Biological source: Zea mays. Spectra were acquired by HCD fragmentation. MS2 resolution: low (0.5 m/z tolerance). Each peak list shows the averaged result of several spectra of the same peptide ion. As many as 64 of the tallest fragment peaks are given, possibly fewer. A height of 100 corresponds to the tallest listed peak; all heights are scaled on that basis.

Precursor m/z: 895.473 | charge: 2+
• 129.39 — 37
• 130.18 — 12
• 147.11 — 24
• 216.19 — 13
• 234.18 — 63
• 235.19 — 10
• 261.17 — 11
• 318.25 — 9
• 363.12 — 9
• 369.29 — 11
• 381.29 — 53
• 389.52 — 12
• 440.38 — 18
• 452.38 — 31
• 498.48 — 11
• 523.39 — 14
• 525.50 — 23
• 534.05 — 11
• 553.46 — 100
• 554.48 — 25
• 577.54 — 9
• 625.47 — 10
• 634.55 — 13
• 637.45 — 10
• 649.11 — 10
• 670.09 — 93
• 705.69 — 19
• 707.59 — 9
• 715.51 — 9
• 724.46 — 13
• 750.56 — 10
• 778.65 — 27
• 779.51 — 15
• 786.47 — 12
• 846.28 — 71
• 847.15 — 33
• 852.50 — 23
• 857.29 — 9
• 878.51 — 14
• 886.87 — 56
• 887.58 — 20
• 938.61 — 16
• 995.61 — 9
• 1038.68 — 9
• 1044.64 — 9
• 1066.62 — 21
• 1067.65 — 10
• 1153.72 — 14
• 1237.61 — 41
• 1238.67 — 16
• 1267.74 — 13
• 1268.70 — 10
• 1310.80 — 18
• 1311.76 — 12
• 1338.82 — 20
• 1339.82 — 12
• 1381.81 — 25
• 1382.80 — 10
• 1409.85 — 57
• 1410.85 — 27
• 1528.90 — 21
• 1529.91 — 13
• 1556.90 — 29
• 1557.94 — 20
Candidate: RVLALPGAC(cam)GASNAAFSK [firm]
PTMs: carbamidomethylation on C9; Calculated monoisotopic mass: 1788.9305 Da; Intensity explained: 75%; Bond coverage: 14 of 17
Annotation: 147.11 is y(1), 234.18 is y(2), 381.29 is y(3), 452.38 is y(4), 523.39 is y(5), 637.45 is y(6), 724.46 is y(7), 852.50 is y(9), 1237.61 is y(13), 369.29 is b(3), 440.38 is b(4), 553.46 is b(5), 707.59 is b(7), 778.65 is b(8), 938.61 is b(9), 995.61 is b(10), 1066.62 is b(11), 1153.72 is b(12), 577.54 is b(12)^2+, 1267.74 is b(13), 634.55 is b(13)^2+, 1338.82 is b(14), 670.09 is b(14)^2+, 1409.85 is b(15), 705.69 is b(15)^2+, 1556.90 is b(16), 216.19 is y(2)-18, 525.50 is a(5), 750.56 is a(8), 1038.68 is a(11), 1310.80 is a(14), 1381.81 is a(15), 1528.90 is a(16), 886.87 is precursor-18^2+, 554.48 is b(5) isotope, 779.51 is b(8) isotope, 1067.65 is b(11) isotope, 1238.67 is y(13) isotope, 1268.70 is b(13) isotope, 1339.82 is b(14) isotope, 1410.85 is b(15) isotope, 1557.94 is b(16) isotope